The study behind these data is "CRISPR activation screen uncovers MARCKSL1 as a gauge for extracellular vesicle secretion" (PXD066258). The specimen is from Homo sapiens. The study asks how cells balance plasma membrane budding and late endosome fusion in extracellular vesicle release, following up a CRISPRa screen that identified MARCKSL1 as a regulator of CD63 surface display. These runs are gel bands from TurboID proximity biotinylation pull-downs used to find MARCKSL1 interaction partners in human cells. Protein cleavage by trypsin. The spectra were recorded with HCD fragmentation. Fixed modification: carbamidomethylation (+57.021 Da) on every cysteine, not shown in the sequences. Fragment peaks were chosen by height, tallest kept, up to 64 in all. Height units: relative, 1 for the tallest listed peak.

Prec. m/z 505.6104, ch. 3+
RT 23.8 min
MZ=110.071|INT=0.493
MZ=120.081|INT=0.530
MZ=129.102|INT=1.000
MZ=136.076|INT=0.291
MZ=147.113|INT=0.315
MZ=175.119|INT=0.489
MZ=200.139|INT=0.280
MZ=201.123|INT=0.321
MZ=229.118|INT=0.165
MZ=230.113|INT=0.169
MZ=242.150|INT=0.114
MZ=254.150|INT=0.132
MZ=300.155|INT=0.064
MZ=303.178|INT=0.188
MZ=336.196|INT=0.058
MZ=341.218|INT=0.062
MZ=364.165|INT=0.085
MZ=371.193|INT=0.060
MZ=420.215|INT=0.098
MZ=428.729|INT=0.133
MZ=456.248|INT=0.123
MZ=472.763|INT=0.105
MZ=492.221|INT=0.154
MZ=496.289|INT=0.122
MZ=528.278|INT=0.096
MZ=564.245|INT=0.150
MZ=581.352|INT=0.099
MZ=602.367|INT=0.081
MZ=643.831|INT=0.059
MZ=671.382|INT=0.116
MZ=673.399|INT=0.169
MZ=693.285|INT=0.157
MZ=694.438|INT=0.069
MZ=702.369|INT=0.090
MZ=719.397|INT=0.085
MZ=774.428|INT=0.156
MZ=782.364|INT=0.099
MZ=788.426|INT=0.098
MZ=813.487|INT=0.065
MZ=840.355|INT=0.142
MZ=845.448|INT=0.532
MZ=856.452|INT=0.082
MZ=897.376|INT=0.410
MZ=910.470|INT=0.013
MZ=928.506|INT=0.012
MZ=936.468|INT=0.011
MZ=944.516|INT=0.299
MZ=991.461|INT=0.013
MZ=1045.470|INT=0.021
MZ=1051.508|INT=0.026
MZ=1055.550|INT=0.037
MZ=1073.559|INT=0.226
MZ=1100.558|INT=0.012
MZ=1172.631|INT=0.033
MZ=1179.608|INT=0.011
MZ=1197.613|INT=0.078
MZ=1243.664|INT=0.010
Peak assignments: y1 at 175.119 | y5 at 602.367 | y6 at 673.399 | y7 at 788.426 | y8 at 845.448 | y9 at 944.516 | y9^2+ at 472.763 | y10 at 1073.559 | y11 at 1172.631 | y12 at 1243.664 | b2 at 201.123 | y10-H2O at 1055.550 | y10-H2O^2+ at 528.278 | b3-H2O at 254.150 | internal SAA at 230.113 | internal AAV at 242.150 | internal AVE at 300.155 | internal AAVE at 371.193
ID: LSAAVEVGDAAEVKR (prob. 0.99)
Calculated monoisotopic mass: 1513.8100 Da; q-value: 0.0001; Protein's organism: Homo sapiens; Measured neutral mass: 1513.809 Da